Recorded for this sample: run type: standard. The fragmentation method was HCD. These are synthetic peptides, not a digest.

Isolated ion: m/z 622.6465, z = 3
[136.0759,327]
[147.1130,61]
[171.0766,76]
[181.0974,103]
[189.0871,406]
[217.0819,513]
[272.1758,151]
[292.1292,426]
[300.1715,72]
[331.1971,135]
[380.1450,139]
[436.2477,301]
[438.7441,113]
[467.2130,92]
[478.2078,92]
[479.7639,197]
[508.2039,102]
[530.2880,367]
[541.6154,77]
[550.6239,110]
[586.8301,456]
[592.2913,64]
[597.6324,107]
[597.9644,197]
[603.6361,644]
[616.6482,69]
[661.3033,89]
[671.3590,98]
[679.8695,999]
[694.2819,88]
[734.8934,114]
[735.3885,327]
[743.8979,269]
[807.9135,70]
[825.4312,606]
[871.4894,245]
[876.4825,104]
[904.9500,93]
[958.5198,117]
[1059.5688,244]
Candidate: SEYQWITSPSVKEPSK
Confidence: 99%
Mods: none
Molecular formula: C84H128N20O28
Calculated monoisotopic mass: 1864.9207 Da
Explained intensity: 79%
Bonds covered: 9 of 15
Fragment annotation: 136.0759 = Y immonium; 147.1130 = y1+; 189.0871 = a2+; 217.0819 = b2+; 272.1758 = int WI-CO; 292.1292 = int YQ; 300.1715 = int WI; 331.1971 = y3+; 380.1450 = b3+; 436.2477 = y8++; 478.2078 = int YQW; 479.7639 = y9++; 508.2039 = b4+; 530.2880 = y10++; 550.6239 = y14+++; 586.8301 = y11++; 616.6482 = p-H2O+++; 671.3590 = y12-NH3++; 679.8695 = y12++; 694.2819 = b5+; 734.8934 = y13-H2O++; 735.3885 = y13-NH3++; 743.8979 = y13++; 825.4312 = y14++; 871.4894 = y8+; 958.5198 = y9+; 1059.5688 = y10+